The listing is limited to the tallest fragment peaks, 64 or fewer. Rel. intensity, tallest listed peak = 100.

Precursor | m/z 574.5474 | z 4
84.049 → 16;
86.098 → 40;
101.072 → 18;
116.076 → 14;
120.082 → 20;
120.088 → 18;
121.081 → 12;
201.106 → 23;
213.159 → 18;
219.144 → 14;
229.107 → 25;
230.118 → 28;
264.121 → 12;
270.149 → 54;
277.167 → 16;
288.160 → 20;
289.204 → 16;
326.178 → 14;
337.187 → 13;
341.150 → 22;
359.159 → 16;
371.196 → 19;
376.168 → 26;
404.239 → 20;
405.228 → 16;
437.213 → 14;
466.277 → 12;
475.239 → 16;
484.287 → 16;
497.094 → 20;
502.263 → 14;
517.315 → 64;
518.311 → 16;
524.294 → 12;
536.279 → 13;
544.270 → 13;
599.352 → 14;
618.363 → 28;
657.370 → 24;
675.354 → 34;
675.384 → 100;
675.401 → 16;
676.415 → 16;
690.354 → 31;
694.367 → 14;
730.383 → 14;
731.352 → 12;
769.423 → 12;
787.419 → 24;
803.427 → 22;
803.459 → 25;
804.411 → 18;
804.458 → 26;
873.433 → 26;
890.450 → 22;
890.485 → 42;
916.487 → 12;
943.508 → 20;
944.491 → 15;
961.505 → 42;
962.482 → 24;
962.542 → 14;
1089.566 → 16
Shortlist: {"STVLTPMFVETQASQGTLQTR": 0.90}
Mods: none
Explained intensity: 48%
Bonds covered: 10 of 20
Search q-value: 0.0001
Protein match: DNA-dependent protein kinase catalytic subunit (PRKDC, P78527)
Residues: 2599-2619
Measured neutral mass: 2294.160 Da
Order not fixed by the main ion series: S1-V3, L4-P6, F8-T11, L18-R21
Fragment matches: 517.315 y(4), 618.363 y(5), 675.384 y(6), 803.427 y(7), 890.485 y(8), 961.505 y(9), 1089.566 y(10), 288.160 b(3), 599.352 b(6), 730.383 b(7), 657.370 y(6)-H2O, 873.433 y(8)-NH3, 943.508 y(9)-H2O, 944.491 y(9)-NH3, 536.279 y(10)-H2O^2, 270.149 b(3)-H2O, 484.287 b(5)-H2O, 341.150 int. ETQ-H2O, 359.159 int. ETQ, 475.239 int. PMFV, 86.098 L/I immonium, 101.072 Q immonium, 120.082 F immonium

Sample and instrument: This one is from Homo sapiens. Sample details: material: induced pluripotent stem cells; strain: 32R1-P32. Digestion was done with trypsin. The measurements were made on TripleTOF 5600.